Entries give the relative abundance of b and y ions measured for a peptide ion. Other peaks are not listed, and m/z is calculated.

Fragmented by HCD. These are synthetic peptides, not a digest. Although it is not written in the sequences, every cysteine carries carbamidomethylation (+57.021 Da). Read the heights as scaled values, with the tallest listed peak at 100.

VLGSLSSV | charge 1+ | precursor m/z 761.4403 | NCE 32
357.213 / 100 <b4>,
213.160 / 76 <b2>,
270.181 / 34 <b3>,
292.150 / 33 <y3>,
205.118 / 29 <y2>,
470.297 / 27 <b5>,
549.288 / 13 <y6>,
662.372 / 13 <y7>,
405.234 / 12 <y4>,
557.329 / 10 <b6>,
644.361 / 10 <b7>,
118.086 / 6 <y1>,
492.266 / 4 <y5>

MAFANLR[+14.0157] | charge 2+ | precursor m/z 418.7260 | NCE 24
634.367 / 100 <y5>,
705.404 / 53 <y6>,
487.299 / 40 <y4>,
203.085 / 35 <b2>,
317.687 / 16 <y5^2>,
416.262 / 15 <y3>,
350.153 / 7 <b3>,
189.135 / 3 <y1>,
302.219 / 2 <y2>,
353.206 / 2 <y6^2>

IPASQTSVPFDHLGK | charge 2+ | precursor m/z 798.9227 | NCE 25
742.381 / 100 <y14^2>,
813.425 / 82 <y7>,
1100.573 / 26 <y10>,
640.817 / 23 <b12^2>,
784.420 / 23 <b8>,
999.526 / 18 <y9>,
454.277 / 17 <y4>,
1386.701 / 17 <y13>,
211.144 / 12 <b2>,
697.359 / 12 <b13^2>,
282.181 / 10 <b3>,
912.494 / 10 <y8>,
497.272 / 9 <b5>,
1143.568 / 9 <b11>,
1315.664 / 9 <y12>,
598.320 / 8 <b6>,
725.870 / 8 <b14^2>,
204.134 / 7 <y2>,
317.218 / 7 <y3>,
658.336 / 7 <y12^2>,
685.352 / 7 <b7>,
1228.632 / 7 <y11>,
369.213 / 6 <b4>,
147.113 / 5 <y1>,
569.304 / 5 <y5>,
693.854 / 5 <y13^2>,
1280.627 / 5 <b12>,
716.373 / 2 <y6>,
1393.711 / 2 <b13>

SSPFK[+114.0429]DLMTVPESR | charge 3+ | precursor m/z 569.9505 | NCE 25
488.246 / 100 <y4>,
688.362 / 29 <y6>,
767.390 / 28 <y12^2>,
244.627 / 21 <y4^2>,
587.315 / 11 <y5>,
175.071 / 10 <b2>,
819.403 / 10 <y7>,
889.441 / 8 <b7>,
262.151 / 6 <y2>,
1121.530 / 5 <b9>,
561.268 / 4 <b9^2>,
776.357 / 4 <b6>,
294.161 / 3 <y5^2>,
718.864 / 3 <y11^2>,
1020.482 / 3 <b8>,
1047.514 / 3 <y9>,
391.194 / 2 <y3>,
445.224 / 2 <b7^2>,
645.330 / 2 <y10^2>,
661.330 / 2 <b5>,
1220.598 / 2 <b10>,
175.119 / 1 <y1>,
344.685 / 1 <y6^2>,
410.205 / 1 <y7^2>,
510.745 / 1 <b8^2>,
524.261 / 1 <y9^2>,
610.803 / 1 <b10^2>

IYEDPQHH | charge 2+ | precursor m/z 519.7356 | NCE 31
518.247 / 100 <y4>,
762.317 / 63 <y6>,
925.380 / 52 <y7>,
277.155 / 30 <b2>,
633.274 / 29 <y5>,
293.136 / 20 <y2>,
156.077 / 17 <y1>,
463.194 / 13 <y7^2>

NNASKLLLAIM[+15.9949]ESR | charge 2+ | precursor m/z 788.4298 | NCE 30
948.518 / 100 <y8>,
835.434 / 98 <y7>,
722.350 / 82 <y6>,
1061.602 / 82 <y9>,
651.313 / 38 <y5>,
538.229 / 25 <y4>,
731.408 / 22 <y13^2>,
741.425 / 21 <b7>,
628.341 / 20 <b6>,
854.509 / 15 <b8>,
262.151 / 14 <y2>,
515.257 / 12 <b5>,
175.119 / 9 <y1>,
925.547 / 9 <b9>,
391.194 / 7 <y3>,
1038.631 / 4 <b10>

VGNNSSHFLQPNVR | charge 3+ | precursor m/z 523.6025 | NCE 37
485.283 / 100 <y4>,
873.494 / 62 <y7>,
726.426 / 58 <y6>,
613.342 / 34 <y5>,
735.366 / 30 <y13^2>,
1010.553 / 22 <y8>,
175.119 / 18 <y1>,
505.780 / 18 <y8^2>,
157.097 / 15 <b2>,
1097.585 / 12 <y9>,
649.834 / 7 <y11^2>,
549.296 / 6 <y9^2>,
592.812 / 6 <y10^2>,
706.855 / 6 <y12^2>,
1184.617 / 6 <y10>,
388.230 / 5 <y3>,
243.145 / 4 <y4^2>,
274.187 / 4 <y2>,
696.306 / 4 <b7>,
271.140 / 3 <b3>,
348.657 / 2 <b7^2>,
422.191 / 2 <b8^2>,
843.374 / 2 <b8>,
956.458 / 2 <b9>

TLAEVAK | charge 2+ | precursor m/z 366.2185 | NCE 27
517.298 / 100 <y5>,
218.150 / 20 <y2>,
215.139 / 17 <b2>,
317.218 / 14 <y3>,
630.382 / 14 <y6>,
446.261 / 8 <y4>,
147.113 / 7 <y1>,
315.695 / 3 <y6^2>,
286.176 / 1 <b3>

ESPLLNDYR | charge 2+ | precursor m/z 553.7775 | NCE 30
445.740 / 100 <y7^2>,
680.336 / 77 <y5>,
567.252 / 49 <y4>,
338.182 / 48 <y2>,
890.473 / 36 <y7>,
793.420 / 30 <y6>,
453.209 / 9 <y3>,
217.082 / 7 <b2>,
489.256 / 5 <y8^2>,
175.119 / 4 <y1>,
427.219 / 3 <b4>,
314.135 / 1 <b3>,
397.214 / 1 <y6^2>,
977.505 / 1 <y8>

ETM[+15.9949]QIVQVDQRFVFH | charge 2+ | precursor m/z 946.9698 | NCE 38
156.077 / 100 <y1>,
833.442 / 75 <y6>,
1274.664 / 53 <y10>,
303.145 / 42 <y2>,
1175.596 / 31 <y9>,
948.469 / 21 <y7>,
1047.537 / 17 <y8>,
378.133 / 14 <b3>,
506.192 / 14 <b4>,
1387.748 / 14 <y11>,
231.098 / 8 <b2>,
549.282 / 7 <y4>,
705.383 / 7 <y5>,
1515.807 / 6 <y12>,
402.214 / 5 <y3>,
619.276 / 5 <b5>,
588.301 / 1 <y9^2>,
637.836 / 1 <y10^2>,
718.344 / 1 <b6>

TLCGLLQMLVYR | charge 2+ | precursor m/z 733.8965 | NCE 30
922.518 / 100 <y7>,
1092.623 / 86 <y9>,
1252.654 / 85 <y10>,
809.434 / 84 <y6>,
681.375 / 42 <y5>,
338.182 / 27 <y2>,
437.251 / 24 <y3>,
215.139 / 22 <b2>,
550.335 / 22 <y4>,
1035.602 / 22 <y8>,
626.831 / 15 <y10^2>,
175.119 / 14 <y1>,
432.191 / 10 <b4>,
375.170 / 8 <b3>,
545.275 / 6 <b5>,
658.359 / 2 <b6>

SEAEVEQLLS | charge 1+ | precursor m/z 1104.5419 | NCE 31
417.162 / 100 <b4>,
516.230 / 63 <b5>,
288.119 / 51 <b3>,
886.415 / 42 <b8>,
645.273 / 39 <b6>,
217.082 / 33 <b2>,
773.331 / 30 <b7>

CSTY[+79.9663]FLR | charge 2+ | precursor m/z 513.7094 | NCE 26
779.349 / 100 <y5>,
678.301 / 47 <y4>,
866.381 / 44 <y6>,
435.271 / 30 <y3>,
248.070 / 29 <b2>,
390.178 / 27 <y5^2>,
175.119 / 24 <y1>,
288.203 / 15 <y2>,
433.694 / 7 <y6^2>,
349.118 / 6 <b3>,
592.147 / 2 <b4>,
739.216 / 2 <b5>